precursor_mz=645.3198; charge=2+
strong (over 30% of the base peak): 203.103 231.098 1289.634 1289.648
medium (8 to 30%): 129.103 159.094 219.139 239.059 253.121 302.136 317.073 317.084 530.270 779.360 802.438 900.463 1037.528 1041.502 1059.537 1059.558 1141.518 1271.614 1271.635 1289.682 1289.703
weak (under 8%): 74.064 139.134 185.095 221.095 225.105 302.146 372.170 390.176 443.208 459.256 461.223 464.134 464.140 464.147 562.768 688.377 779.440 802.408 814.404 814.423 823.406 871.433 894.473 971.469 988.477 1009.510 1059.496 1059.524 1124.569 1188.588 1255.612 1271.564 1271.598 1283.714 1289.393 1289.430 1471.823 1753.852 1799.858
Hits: {"TEAWNKVAHSF": "very strong, 99%"}
Modified residues: none
Matched intensity: 43%
Bonds covered: 9 of 10
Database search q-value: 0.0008
Species: Homo sapiens
Neutral mass: 1288.625 Da
Order not shown by the fragments: K6-V7
Fragment ions: precursor (1289.63), b2 (231.10), a2 (203.10), W immonium (159.09), b3 (302.14), b9 (1037.53), y9 (1059.54), y9²⁺ (530.27), y2 (253.12), b8 (900.46), y8-NH3 (971.47), y7 (802.41), b10 (1124.57), y10 (1188.59), y3-H2O (372.17), y6 (688.38), y3 (390.18), y4 (461.22), b10²⁺ (562.77), y4-H2O (443.21)

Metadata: organism=Homo sapiens. The study asks whether the peptide-editing chaperone tapasin focuses the MHC class I peptide repertoire toward high-affinity ligands. MHC class I peptides were eluted from 721.220 cells engineered to express tapasin and one of three closely related allomorphs: HLA-B*44:02 (tapasin dependent), HLA-B*44:05 (tapasin independent) or HLA-B*44:05 W147A (tapasin dependent). The peptides of each line were fractionated into pools and analysed by mass spectrometry. The sample: strain: LCL 721.220; material: B-lymphoblast cell line; genotype: HLA-B*44:02 with tapasin; extract: MHC class I immunoaffinity purified peptides, acid eluted; fraction: 8. Protease: none. The peptides were measured on TripleTOF 5600.